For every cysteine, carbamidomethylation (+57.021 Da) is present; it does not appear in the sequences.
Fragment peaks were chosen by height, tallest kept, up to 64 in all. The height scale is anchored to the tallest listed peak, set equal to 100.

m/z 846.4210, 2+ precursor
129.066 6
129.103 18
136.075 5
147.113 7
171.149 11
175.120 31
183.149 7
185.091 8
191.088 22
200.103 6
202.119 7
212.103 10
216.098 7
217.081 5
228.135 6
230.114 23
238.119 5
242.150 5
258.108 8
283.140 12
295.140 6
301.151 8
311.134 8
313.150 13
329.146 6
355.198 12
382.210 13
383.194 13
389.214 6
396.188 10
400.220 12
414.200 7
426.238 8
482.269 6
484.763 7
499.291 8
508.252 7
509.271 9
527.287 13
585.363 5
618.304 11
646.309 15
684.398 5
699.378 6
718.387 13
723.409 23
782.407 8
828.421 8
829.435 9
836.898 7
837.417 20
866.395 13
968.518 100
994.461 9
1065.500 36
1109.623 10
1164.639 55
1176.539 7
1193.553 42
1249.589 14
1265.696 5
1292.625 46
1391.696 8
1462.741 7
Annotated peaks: Imm-Y at 136.075 | y1 at 175.120 | int QA at 200.103 | a2 at 202.119 | b2-H2O at 212.103 | int VQ at 228.135 | b2 at 230.114 | b3-H2O at 283.140 | b3 at 301.151 | b4-H2O at 382.210 | b4-NH3 at 383.194 | y3 at 389.214 | b4 at 400.220 | int NAEV at 414.200 | b5 at 499.291 | p-H2O++ at 837.417 | y7 at 866.395 | y8 at 994.461 | y9 at 1065.500 | y10-NH3 at 1176.539 | y10 at 1193.553 | y11 at 1292.625 | y12 at 1391.696 | y13 at 1462.741
Candidate: QTAVVQAQYNAEVDR (almost certain)
PTMs: none | Formula: C71H114N22O26 | Monoisotopic mass: 1690.8275 Da | Precursor mass error: -0.0 ppm | Cleavages seen: 9 of 14 | Protein's organism: Streptomyces rimosus

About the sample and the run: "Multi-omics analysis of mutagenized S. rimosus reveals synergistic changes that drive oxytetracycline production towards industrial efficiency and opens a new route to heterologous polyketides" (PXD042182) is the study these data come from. Taxonomy: Streptomyces rimosus subsp. rimosus. Conditions of this sample: material: cells. Digestion of the proteins employed trypsin. Data were collected on Q Exactive HF. Where isotope peaks gave a fragment's charge, it was converted to its singly charged m/z.